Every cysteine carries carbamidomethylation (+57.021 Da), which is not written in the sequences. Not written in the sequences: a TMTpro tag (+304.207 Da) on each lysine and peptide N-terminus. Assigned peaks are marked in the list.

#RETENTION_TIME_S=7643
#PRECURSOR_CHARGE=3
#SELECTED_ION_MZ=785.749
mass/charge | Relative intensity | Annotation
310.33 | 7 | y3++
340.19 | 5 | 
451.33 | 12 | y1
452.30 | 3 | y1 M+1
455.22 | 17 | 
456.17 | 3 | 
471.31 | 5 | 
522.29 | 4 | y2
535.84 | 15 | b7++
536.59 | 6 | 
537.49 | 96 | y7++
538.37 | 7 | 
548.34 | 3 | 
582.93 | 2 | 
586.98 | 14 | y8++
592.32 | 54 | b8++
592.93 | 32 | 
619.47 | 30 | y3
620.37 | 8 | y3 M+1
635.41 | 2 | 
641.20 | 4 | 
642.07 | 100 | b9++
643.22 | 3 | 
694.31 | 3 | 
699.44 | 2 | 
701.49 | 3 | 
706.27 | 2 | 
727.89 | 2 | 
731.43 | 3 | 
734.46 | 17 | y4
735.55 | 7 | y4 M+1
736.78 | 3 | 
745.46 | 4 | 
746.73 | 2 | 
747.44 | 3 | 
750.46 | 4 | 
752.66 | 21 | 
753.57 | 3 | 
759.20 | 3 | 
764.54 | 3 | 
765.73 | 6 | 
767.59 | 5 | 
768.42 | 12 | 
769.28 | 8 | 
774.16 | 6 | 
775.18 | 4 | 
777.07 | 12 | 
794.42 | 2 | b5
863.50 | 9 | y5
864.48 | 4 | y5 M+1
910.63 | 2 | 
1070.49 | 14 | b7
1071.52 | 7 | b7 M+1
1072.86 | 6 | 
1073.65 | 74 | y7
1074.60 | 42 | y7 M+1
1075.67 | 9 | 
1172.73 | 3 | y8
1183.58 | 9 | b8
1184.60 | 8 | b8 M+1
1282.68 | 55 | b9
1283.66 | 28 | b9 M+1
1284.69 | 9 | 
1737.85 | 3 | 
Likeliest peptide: SDDDGFEIVPIEDPAK (prob. 99%)
Modifications: only the fixed ones
Calculated mass: 2354.2139 Da
Share of listed intensity explained: 72%
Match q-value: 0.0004
Protein: pre-rRNA 2'-O-ribose RNA methyltransferase FTSJ3 (FTSJ3, Q8IY81)
Position in protein: 644-659
Species: Homo sapiens
Order taken from the database: S1-G5, F6-E7, P10-I11

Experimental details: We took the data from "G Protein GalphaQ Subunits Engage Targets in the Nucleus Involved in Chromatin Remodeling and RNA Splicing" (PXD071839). Source species: Homo sapiens. The sample: strain: HEK293A; material: cells; extract: streptavidin pulldown of biotinylated proteins; multiplexed conditions: Galphaq(Q209L)-TurboID, Galphaq(wild type)-TurboID, TurboID-CaaX control. Protein digestion was performed with trypsin. Instrument = Orbitrap Fusion; fragmentation = CID. Low-resolution MS/MS; allow 0.5 m/z on fragment masses.